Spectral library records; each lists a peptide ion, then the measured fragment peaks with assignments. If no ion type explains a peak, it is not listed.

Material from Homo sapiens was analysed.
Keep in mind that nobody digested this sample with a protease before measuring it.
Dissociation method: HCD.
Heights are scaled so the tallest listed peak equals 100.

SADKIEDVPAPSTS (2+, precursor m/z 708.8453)
[189.087,42] "y2-H2O+", [207.098,44] "y2+", [274.105,17] "b3+", [391.182,100] "y4+", [462.219,21] "y5+", [515.285,38] "b5+",
[616.338,19] "a6+", [644.336,30] "b6+", [759.356,25] "b7+", [858.437,68] "b8+", [1026.522,30] "b10+"
Confidence: 0.99

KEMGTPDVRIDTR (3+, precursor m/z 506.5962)
[101.107,4] "a1+", [102.055,10] "immonium E", [104.053,3] "immonium M", [175.119,12] "y1+", [213.087,5] "internal PD", [240.134,9] "b2-H2O+",
[258.143,5] "b2+", [259.138,5] "y2-NH3+", [276.167,100] "y2+", [318.112,5] "internal EMG", [380.228,45] "y6++", [391.191,5] "y3+",
[477.752,8] "y8-NH3++", [484.291,16] "internal DVRI", [486.274,21] "y8++", [565.305,12] "y10++", [630.824,25] "y11++", [642.361,7] "y5-H2O+",
[643.354,6] "y5-NH3+", [695.343,23] "y12++", [696.366,7] "internal PDVRID", [742.429,5] "y6-NH3+", [954.502,10] "y8-NH3+", [1112.583,6] "y10-NH3+"
Confidence: 0.99

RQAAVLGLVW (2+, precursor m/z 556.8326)
[159.092,15] "immonium W", [205.097,55] "y1+", [263.660,10] "b5++", [304.167,16] "y2+", [526.307,28] "b5+", [611.400,10] "a6+",
[639.400,11] "b6+", [668.426,10] "a7+", [679.386,5] "b7-NH3+", [696.414,93] "b7+", [781.504,100] "a8+", [809.500,68] "b8+",
[880.571,58] "a9+", [908.585,16] "b9+"
Confidence: 0.99